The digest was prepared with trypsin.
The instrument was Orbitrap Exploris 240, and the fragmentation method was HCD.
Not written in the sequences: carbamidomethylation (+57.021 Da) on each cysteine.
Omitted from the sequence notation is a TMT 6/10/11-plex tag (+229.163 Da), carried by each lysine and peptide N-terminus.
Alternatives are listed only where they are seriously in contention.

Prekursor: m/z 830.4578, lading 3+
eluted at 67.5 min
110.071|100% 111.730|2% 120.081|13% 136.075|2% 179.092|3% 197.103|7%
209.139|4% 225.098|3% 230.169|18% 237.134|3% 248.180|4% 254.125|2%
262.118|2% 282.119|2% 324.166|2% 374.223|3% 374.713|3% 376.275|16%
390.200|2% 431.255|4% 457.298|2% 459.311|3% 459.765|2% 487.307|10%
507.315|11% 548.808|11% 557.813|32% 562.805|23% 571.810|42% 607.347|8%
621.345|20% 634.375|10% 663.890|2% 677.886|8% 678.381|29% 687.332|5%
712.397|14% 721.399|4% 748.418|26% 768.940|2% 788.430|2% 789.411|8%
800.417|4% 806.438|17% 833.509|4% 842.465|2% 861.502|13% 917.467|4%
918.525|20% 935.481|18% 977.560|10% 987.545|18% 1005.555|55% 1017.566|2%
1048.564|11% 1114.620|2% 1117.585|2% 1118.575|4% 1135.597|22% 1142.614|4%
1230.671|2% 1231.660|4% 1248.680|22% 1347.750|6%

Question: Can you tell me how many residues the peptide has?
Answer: Length: 19 residues.

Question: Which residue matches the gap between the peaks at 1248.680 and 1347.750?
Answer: Gap 99.070: valine (V), residue mass 99.068.

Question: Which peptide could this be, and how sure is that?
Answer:
1. GSIFNLGSHVLSLEQGNMK: very strong, 99%

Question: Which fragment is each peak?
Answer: 376.28 y1+ +K | 507.32 y2+ +M | 678.38 y4+ +GN | 806.44 y5+ +Q | 935.48 y6+ +E | 1048.56 y7+ +L | 1135.60 y8+ +S | 1248.68 y9+ +L | 1347.75 y10+ +V | 374.22 b2+ +GS | 487.31 b3+ +I | 634.38 b4+ +F | 748.42 b5+ +N | 861.50 b6+ +L | 918.53 b7+ +G | 1005.56 b8+ +S | 1142.61 b9+ +H | 571.81 b9++ | 621.35 b10++ +V | 677.89 b11++ +L | 721.40 b12++ +S | 842.47 b14++ +LE | 789.41 y5-NH3+ | 917.47 y6-H2O+ | 1117.59 y8-H2O+ | 1118.58 y8-NH3+ | 1230.67 y9-H2O+ | 1231.66 y9-NH3+ | 987.55 b8-H2O+ | 562.81 b9-H2O++ | 712.40 b12-H2O++ | 768.94 b13-H2O++ | 459.31 a3+ | 833.51 a6+ | 977.56 a8+ | 1114.62 a9+ | 197.10 int(SH-CO) | 209.14 int(HV-CO) | 225.10 int(SH) | 237.13 int(HV) | 262.12 int(FN) | 282.12 int(GSH) | 324.17 int(SHV) | 110.07 immonium H | 120.08 immonium F | 230.17 whole tag

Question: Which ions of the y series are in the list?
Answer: y1, y2, y4, y5, y6, y7, y8, y9 and y10.